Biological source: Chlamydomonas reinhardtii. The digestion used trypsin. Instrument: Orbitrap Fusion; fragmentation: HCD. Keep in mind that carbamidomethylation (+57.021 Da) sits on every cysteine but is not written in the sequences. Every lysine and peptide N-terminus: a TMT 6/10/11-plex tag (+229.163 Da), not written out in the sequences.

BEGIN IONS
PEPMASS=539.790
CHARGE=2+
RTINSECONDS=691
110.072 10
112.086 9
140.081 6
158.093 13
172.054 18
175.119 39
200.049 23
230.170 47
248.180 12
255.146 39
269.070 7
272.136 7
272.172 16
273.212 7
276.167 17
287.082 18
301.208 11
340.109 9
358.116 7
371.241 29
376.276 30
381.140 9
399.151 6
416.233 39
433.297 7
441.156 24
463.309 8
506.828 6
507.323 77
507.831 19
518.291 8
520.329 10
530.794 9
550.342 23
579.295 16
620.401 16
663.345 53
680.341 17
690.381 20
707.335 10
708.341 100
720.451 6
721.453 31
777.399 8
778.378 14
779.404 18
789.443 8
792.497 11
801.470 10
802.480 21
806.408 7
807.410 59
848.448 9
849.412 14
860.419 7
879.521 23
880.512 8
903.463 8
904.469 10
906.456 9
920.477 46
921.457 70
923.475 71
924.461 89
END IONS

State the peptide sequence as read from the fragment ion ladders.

The precursor's neutral mass is 1077.565 Da, given m/z 539.790 and charge 2+.

y ladder, starting at 19.018 for water plus a proton, read from the C-terminus:
y1 175.119: +156.101 = R
y2 272.172: +97.053 = P
y3 371.241: +99.069 = V
y5 663.345: +292.104 = possibly E + Y
y6 778.378: +115.033 = D
Between the last y ion and the whole peptide (MH+): 300.19 = A with the terminal +229.16

b-ion ladder, read starting at the N-terminus, from a single proton (1.007):
b1 301.208: +300.201 = A with the terminal +229.16
b2 416.233: +115.025 = D
b3 579.295: +163.062 = Y
b4 708.341: +129.046 = E
b5 807.410: +99.069 = V
b6 904.469: +97.059 = P
Delta (MH+ - H2O - last b): 156.09 = R

The peptide comes out as ADYEVPR, calculated mass 1077.566 Da.

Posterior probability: 0.99
Peak annotations:
175.119 → y1
272.172 → y2
371.241 → y3
663.345 → y5
778.378 → y6
301.208 → b1
416.233 → b2
579.295 → b3
708.341 → b4
807.410 → b5
904.469 → b6
158.093 → y1-NH3
255.146 → y2-NH3
273.212 → a1
680.341 → a4
112.086 → immonium R-NH3
230.170 → cleaved tag